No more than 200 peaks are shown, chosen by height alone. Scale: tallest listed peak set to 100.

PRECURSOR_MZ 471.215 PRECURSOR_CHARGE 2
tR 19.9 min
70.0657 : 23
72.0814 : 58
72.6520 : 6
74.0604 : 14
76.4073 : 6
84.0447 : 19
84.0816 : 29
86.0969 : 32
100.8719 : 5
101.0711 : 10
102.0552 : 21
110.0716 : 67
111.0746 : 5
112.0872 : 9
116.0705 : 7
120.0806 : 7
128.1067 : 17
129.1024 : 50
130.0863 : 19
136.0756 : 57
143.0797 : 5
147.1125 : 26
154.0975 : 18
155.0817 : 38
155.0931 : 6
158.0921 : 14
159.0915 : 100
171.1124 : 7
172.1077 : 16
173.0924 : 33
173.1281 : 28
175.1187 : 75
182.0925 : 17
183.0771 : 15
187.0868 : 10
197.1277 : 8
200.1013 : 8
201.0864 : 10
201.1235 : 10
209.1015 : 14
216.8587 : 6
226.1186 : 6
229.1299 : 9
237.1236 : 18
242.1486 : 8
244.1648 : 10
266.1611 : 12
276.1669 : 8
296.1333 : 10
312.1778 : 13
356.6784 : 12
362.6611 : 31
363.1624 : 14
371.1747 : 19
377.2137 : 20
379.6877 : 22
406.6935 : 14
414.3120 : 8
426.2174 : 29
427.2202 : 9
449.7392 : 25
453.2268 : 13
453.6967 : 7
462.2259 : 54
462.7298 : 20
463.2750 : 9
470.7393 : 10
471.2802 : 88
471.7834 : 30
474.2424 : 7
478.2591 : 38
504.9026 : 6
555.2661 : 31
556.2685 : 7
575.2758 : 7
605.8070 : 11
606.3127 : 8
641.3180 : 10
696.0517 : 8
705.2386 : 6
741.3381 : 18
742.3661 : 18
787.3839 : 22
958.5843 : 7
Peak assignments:
* 159.0915 = W immonium
* 175.1187 = y1
* 110.0716 = H immonium
* 173.0924 = a2
* 555.2661 = y4
* 362.6611 = y5-NH3^2
* 426.2174 = y3
* 102.0552 = a1
* 84.0447 = E-H2O immonium
* 371.1747 = y5^2
* 741.3381 = y5
* 183.0771 = b2-H2O
* 406.6935 = y6^2
* 363.1624 = y5-NH3^2 iso1
* 158.0921 = y1-NH3
* 312.1778 = y2
* 201.0864 = b2
* 427.2202 = y3 iso1
* 112.0872 = R-NH3 immonium
* 556.2685 = y4 iso1
* 111.0746 = H immonium iso1
Putative peptide: EAWENHR
Certainty: near certain, 99%
Alternative assignments: none in contention
Mods: none | Bonds covered: 6 of 6 | Protein match: Ubiquitin carboxyl-terminal hydrolase 4 (Usp4, P35123) | Position in protein: 434-440 | Taxon: Mus musculus | Residues the ladder does not order: none

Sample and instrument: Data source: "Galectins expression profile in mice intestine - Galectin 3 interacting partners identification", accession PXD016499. Sample from Mus musculus. Recorded for this sample: strain: C57BL/6; material: jejunum enterocytes. For digestion, trypsin was used. The technique used to fragment the peptides was HCD.